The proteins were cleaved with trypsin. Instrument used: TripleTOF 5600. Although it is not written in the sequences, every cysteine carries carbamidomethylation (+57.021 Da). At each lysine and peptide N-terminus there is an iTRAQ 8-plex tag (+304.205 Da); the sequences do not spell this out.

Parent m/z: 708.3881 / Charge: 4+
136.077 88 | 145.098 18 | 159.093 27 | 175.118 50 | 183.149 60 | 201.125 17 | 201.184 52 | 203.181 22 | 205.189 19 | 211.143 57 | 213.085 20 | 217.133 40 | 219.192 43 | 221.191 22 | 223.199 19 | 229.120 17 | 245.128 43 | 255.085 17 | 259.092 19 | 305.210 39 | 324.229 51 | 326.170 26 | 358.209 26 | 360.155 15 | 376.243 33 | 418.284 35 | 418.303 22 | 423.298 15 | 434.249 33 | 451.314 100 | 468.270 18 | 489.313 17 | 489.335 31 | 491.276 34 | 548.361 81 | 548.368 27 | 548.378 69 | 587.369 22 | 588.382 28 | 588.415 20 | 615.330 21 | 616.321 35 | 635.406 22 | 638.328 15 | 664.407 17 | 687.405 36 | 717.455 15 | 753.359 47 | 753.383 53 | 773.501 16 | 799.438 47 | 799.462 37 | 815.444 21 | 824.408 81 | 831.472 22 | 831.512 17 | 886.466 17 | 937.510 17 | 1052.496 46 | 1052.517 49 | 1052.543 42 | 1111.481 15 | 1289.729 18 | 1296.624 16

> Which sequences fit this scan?
EGFDALDPFIPILVSNYSPK
Reliability: very strong, 99%

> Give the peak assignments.
y1 at 451.314 | imm(Y) at 136.077 | b5 at 824.408 | b4 at 753.383 | internal IPI at 324.229 | b7 at 1052.517 | cleaved tag at 305.210 | b2 at 491.276 | b1 at 434.249 | y2 at 548.368 | internal LDP at 326.170 | internal PFI at 358.209 | y3 at 635.406 | b6 at 937.510 | b9 at 1296.624 | internal DPF at 360.155 | internal PILV at 423.298

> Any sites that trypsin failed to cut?
None were missed.

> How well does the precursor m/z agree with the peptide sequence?
The theoretical m/z is 708.3926, which gives an error of -6.4 ppm.

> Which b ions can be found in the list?
b1, b2, b4, b5, b6, b7 and b9.

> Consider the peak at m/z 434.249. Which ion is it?
You are looking at b1 at m/z 434.249, which corresponds to the first residue (E), charge 1+.